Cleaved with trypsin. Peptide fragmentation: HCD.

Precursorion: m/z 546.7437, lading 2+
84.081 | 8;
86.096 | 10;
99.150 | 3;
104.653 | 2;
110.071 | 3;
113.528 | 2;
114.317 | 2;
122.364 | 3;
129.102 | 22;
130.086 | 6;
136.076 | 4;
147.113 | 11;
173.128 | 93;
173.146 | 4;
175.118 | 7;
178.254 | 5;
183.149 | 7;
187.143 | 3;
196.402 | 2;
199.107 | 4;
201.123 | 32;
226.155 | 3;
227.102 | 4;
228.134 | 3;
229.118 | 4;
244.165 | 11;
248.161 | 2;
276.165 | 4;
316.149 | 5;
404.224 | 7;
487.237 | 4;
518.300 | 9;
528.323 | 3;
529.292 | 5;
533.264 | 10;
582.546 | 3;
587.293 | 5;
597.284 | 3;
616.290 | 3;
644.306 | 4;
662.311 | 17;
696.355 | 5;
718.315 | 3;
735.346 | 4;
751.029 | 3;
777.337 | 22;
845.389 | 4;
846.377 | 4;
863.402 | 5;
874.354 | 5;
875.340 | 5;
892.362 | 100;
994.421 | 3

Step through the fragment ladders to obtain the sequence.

With a charge of 2+, the precursor at m/z 546.7437 amounts to 1091.473 Da as a neutral molecule.

Here is the y series, read from the C-terminus and starting from water plus a proton (19.018):
y1 175.118: +156.100 = R
y2 276.165: +101.047 = T
y3 404.224: +128.059 = Q
y4 533.264: +129.040 = E
y5 662.311: +129.047 = E
y6 777.337: +115.026 = D
y7 892.362: +115.025 = D
MH+ minus the last y ion: 200.12 = a gap, perhaps L/I + S, or T + V

b series | from N-terminus | start H+ (1.007):
b2 201.123: +200.116 = a gap, perhaps L/I + S, or T + V
b3 316.149: +115.026 = D

The steps fix [200.116]DDEEQTR, where a mass stands for residues that they leave open.

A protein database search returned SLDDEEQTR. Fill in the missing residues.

200.116: SL, 200.116 by calculation
Calculated mass 1091.473 Da; observed 1091.473 Da.

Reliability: 0.99
Peaks accounted for:
imm(L/I)	86.10
a2	173.13
y1	175.12
b2	201.12
internal-LD	229.12
y2	276.17
b3	316.15
y3	404.22
y4	533.26
y5	662.31
y6	777.34
y7-H2O	874.35
y7-NH3	875.34
y7	892.36